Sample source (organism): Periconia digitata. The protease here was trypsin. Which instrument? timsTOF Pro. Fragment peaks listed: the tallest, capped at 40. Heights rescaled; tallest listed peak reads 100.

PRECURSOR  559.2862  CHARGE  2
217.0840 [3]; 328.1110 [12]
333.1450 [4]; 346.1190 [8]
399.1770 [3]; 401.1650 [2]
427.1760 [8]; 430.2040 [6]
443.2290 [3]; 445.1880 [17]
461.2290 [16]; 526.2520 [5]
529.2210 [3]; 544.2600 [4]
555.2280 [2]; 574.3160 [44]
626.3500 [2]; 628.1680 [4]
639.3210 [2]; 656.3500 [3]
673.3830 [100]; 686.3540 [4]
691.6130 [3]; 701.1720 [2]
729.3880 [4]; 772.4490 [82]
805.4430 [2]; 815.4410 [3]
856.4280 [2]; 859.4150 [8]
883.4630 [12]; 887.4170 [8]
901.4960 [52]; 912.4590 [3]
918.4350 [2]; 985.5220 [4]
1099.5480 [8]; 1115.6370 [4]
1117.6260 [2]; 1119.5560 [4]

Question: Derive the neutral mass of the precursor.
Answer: It is 1116.558 Da, since (m/z − 1.00728) × 2 gives that value.

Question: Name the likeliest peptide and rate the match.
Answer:
#1 DTEVVLQADK (confident, 99%)

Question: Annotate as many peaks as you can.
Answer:
461.2290	y4
574.3160	y5
673.3830	y6
772.4490	y7
901.4960	y8
217.0840	b2
346.1190	b3
445.1880	b4
544.2600	b5
856.4280	b8
443.2290	y4-H2O
656.3500	y6-NH3
985.5220	y9-NH3
328.1110	b3-H2O
427.1760	b4-H2O
526.2520	b5-H2O
639.3210	b6-H2O

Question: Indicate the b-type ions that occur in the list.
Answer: b2, b3, b4, b5 and b8.

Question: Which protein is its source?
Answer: Protein phosphatase PP2A regulatory subunit B (PDIGIT_LOCUS4579, A0A9W4XK77), residues 387 to 396.